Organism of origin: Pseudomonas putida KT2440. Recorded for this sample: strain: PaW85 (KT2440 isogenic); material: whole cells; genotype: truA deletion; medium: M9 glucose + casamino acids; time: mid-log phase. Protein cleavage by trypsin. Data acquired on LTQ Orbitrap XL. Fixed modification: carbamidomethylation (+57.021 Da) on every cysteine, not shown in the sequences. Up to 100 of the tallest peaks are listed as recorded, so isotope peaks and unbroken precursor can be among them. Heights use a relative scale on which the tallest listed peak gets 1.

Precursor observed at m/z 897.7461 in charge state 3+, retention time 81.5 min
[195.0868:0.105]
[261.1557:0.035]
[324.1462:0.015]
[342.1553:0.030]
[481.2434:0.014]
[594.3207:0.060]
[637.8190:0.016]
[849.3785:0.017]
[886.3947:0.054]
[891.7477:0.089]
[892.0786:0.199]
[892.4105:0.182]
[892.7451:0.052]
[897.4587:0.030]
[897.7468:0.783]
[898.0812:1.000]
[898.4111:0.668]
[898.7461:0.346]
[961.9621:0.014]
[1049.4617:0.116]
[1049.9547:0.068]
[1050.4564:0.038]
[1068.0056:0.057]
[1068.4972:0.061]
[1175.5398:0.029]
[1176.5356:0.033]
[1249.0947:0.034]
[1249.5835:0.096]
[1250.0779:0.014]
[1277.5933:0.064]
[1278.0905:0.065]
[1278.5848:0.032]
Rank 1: HGFTNPDADRLSHGEHGGPDIGYNK
Estimated probability: 90%
PTMs: none | Calculated monoisotopic mass: 2690.2222 Da | Share of listed intensity explained: 94% | Backbone bonds with an ion: 9 of 24 | From protein: Dienelactone hydrolase family protein (PP_1184, Q88NM3) | Organism: Pseudomonas putida
Fragment annotation: b2 at 195.09; y2 at 261.16; b3-H2O at 324.15; b3 at 342.16; y4 at 481.24; y5 at 594.32; b16++ at 886.39; p-H2O+++ at 891.75; p-NH3+++ at 892.08; p-NH3+++ M+1 at 892.41; p-NH3+++ M+2 at 892.75; p+++ at 897.75; p+++ M+1 at 898.08; p+++ M+2 at 898.41; p+++ M+3 at 898.75; y18++ at 961.96; b20++ at 1049.46; b20++ M+1 at 1049.95; b20++ M+2 at 1050.46; y20++ at 1068.01; y22++ at 1175.54; y23++ at 1249.09; y24++ at 1277.59; y24++ M+1 at 1278.09; y24++ M+2 at 1278.58